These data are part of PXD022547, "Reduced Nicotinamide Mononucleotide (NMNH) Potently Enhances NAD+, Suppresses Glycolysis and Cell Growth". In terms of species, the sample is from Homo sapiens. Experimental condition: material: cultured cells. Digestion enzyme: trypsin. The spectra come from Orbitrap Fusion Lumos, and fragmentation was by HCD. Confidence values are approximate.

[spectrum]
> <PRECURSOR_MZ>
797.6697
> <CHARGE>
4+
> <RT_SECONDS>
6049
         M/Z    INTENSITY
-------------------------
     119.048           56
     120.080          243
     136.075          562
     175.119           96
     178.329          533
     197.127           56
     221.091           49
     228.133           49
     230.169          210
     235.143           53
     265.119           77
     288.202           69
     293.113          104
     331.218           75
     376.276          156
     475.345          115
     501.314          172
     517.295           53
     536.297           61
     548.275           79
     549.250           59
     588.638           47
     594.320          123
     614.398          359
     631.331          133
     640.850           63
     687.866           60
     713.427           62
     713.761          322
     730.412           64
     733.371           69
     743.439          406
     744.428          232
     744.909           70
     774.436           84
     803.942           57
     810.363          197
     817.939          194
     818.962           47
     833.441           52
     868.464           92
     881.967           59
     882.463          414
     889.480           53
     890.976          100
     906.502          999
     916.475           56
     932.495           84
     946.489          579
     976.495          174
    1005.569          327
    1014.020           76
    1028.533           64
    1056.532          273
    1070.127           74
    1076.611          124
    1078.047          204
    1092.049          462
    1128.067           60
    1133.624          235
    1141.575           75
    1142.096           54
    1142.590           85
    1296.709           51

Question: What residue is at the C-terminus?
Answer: Arginine [R].

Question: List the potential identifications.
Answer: TWSEK(+229.16)DLRELFEQYGAVYEINVLR, very strong

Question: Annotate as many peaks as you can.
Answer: 906.502 is y7; 946.489 is b13²⁺; 136.075 is imm Y; 1092.049 is b16²⁺; 882.463 is b12²⁺; 743.439 is y6; 614.398 is y5; 1005.569 is y8; 1056.532 is b15²⁺; 120.080 is imm F; 1133.624 is y10; 230.169 is intact tag; 817.939 is b11²⁺; 976.495 is b6; 501.314 is y4; 631.331 is b13³⁺; 1076.611 is y9; 293.113 is int(YE); 175.119 is y1; 265.119 is int(YE-CO); 1141.575 is b17²⁺; 288.202 is y2; 687.866 is b9²⁺; 889.480 is y7-NH3; 221.091 is int(YG); 228.133 is int(IN); 588.638 is b12³⁺